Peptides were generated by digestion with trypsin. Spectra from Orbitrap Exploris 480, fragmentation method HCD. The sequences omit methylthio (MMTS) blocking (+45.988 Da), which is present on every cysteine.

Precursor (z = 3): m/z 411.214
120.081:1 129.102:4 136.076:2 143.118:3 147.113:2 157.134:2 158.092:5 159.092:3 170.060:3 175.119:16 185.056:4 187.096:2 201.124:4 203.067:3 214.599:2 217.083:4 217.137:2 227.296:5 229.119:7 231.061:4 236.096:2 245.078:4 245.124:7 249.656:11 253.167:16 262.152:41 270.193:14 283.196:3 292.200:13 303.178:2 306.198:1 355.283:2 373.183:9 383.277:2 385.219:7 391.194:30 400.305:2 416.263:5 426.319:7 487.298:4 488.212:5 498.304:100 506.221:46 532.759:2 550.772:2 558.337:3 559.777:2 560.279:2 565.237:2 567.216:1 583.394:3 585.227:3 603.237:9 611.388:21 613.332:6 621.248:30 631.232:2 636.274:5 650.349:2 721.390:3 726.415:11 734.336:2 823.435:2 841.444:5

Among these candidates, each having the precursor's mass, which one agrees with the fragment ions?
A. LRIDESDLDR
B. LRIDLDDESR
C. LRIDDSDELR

Select B (LRIDLDDESR).

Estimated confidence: very high, 99%
Peak assignments: 158.092 -> y1-NH3, 175.119 -> y1, 187.096 -> y3-H2O^2, 201.124 -> int ID-CO, 203.067 -> int DD-CO, 217.083 -> int ES, 229.119 -> int ID, 231.061 -> int DD, 245.078 -> int DE, 245.124 -> y2-NH3, 249.656 -> b4^2, 253.167 -> b2-NH3, 262.152 -> y2, 270.193 -> b2, 306.198 -> b5^2, 355.283 -> a3, 373.183 -> y3-H2O, 383.277 -> b3, 385.219 -> int RID, 391.194 -> y3, 488.212 -> y4-H2O, 498.304 -> b4, 506.221 -> y4, 550.772 -> y9-H2O^2, 559.777 -> y9^2, 560.279 -> y9^2 iso1, 583.394 -> a5, 603.237 -> y5-H2O, 611.388 -> b5, 621.248 -> y5, 726.415 -> b6, 734.336 -> y6, 823.435 -> b7-H2O, 841.444 -> b7